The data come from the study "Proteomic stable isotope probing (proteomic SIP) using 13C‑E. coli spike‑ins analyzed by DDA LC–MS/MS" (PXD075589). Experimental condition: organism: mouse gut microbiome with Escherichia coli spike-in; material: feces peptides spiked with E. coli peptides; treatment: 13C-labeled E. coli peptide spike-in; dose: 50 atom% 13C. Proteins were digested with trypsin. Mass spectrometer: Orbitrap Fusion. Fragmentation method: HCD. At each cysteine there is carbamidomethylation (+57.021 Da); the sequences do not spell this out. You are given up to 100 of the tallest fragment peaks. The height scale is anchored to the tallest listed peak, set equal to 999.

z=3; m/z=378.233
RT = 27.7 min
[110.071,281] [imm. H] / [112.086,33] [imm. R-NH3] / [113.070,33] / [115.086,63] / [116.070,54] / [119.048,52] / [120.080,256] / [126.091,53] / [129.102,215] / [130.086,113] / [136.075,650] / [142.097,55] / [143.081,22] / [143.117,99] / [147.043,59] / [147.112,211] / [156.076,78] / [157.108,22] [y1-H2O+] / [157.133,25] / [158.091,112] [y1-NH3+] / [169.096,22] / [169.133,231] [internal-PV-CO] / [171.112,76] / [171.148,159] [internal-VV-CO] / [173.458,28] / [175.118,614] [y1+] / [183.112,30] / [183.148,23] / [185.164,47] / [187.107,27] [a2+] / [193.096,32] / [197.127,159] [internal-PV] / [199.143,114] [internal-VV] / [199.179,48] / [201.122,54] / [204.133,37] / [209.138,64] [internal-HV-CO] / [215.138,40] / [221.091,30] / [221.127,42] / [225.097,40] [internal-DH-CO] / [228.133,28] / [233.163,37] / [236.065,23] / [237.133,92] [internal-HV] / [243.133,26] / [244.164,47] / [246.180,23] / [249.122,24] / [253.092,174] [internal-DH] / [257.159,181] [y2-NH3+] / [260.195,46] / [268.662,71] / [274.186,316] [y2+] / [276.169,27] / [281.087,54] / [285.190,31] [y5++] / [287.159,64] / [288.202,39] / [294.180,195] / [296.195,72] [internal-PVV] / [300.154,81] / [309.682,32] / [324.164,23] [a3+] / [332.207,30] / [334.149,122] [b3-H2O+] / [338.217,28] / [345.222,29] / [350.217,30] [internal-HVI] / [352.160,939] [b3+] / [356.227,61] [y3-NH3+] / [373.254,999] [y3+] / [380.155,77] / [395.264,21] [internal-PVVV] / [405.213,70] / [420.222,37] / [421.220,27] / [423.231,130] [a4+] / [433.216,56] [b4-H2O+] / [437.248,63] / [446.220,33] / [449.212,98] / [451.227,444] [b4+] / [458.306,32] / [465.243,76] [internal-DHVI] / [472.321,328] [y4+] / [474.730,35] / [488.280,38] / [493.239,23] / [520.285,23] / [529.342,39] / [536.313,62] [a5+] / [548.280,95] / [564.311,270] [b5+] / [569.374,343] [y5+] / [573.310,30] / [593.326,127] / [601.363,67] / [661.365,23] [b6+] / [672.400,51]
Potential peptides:
#1 VDHVIPVVVR, 99%
Chemical formula: C52H89N15O13; Matched intensity: 60%; Bond coverage: 7 of 9; Residues whose order the peaks leave open: V1-H3